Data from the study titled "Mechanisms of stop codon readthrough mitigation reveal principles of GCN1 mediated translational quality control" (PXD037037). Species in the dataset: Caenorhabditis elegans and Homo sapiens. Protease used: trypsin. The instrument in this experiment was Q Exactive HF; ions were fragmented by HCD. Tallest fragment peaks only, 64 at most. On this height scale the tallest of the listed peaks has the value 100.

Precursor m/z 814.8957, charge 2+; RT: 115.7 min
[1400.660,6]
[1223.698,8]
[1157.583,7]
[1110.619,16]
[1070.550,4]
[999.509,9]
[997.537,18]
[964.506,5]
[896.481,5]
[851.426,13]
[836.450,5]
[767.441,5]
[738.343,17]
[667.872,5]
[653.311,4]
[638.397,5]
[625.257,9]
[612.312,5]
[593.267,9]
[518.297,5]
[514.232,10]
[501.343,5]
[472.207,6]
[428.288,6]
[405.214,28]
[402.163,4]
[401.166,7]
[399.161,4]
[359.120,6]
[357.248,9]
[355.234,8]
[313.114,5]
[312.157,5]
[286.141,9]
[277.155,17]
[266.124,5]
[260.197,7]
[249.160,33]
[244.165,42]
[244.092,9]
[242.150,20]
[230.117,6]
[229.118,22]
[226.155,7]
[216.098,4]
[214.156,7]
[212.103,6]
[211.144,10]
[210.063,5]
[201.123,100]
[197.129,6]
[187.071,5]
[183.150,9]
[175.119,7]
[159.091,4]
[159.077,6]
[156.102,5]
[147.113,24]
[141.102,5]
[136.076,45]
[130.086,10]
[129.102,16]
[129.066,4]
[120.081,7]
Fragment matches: nothing assigned
Hits: unknown